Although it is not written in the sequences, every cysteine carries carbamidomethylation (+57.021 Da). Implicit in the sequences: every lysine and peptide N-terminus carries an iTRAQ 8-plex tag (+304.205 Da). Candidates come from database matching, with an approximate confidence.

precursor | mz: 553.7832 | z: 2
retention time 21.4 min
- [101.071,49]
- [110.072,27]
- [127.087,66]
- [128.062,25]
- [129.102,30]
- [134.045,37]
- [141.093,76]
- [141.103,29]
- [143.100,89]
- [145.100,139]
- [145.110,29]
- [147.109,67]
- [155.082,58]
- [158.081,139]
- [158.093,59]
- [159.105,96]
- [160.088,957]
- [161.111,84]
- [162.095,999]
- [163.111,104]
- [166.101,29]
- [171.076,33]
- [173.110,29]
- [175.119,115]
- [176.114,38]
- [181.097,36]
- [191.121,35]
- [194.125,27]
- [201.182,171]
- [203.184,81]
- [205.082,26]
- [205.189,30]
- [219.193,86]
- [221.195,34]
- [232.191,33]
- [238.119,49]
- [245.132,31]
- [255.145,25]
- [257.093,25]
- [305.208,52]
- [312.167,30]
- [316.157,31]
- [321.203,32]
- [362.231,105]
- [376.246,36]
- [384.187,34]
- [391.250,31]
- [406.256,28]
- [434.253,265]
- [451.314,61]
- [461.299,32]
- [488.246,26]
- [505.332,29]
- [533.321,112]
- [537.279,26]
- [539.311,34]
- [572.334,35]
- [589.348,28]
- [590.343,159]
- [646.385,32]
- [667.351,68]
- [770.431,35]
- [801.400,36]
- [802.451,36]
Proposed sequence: EVGPTNAD
Assignment confidence: 0.35
Lower-ranked matches: other (0.65)
Annotation:
134.045: y1
205.082: y2
406.256: a1
434.253: b1
505.332: a2
533.321: b2
572.334: b3-H2O
590.343: b3
770.431: b5-H2O

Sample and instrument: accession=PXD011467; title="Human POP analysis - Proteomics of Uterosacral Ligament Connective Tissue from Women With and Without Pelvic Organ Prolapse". Origin (species): Homo sapiens. Sample details: material: uterosacral ligament connective tissue. Enzymatic digestion was performed using trypsin. Acquisition was done on Q Exactive.